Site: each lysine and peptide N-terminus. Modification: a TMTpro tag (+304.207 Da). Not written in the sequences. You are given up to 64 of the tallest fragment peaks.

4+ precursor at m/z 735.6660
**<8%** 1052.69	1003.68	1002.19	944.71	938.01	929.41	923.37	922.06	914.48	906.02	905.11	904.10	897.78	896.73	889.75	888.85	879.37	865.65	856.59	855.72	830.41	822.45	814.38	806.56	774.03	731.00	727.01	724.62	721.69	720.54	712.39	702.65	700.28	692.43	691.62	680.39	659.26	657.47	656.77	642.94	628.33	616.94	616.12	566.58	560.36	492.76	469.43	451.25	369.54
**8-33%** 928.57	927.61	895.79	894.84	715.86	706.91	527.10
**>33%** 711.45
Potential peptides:
1. KTVDMES(ph)TEVFTKK (confidence 95%)
Formula: C103[13C]28H220N21[15N]8O40PS | Precursor mass error: +3.9 ppm | Bonds covered: 5 of 13 | From protein: Alpha-S2-casein (CSN1S2, P02663)
Peaks accounted for: y1 at 451.25, b3^2+ at 469.43, b4^2+ at 527.10, y4^2+ at 566.58, y5^2+ at 616.12, b7-98^2+ at 691.62, precursor-98^4+ at 711.45, y10-98^2+ or b10-18^2+ at 895.79, b10^2+ at 905.11, y10^2+ at 944.71

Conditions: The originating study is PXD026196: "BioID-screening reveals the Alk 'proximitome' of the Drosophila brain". The sample material stems from Drosophila melanogaster. Sample conditions: material: larval brain; extract: streptavidin pull-down of biotinylated proteins. The enzyme used for digestion was trypsin. Instrument: Orbitrap Fusion Lumos, CID. Fragment m/z values are accurate only to about 0.5.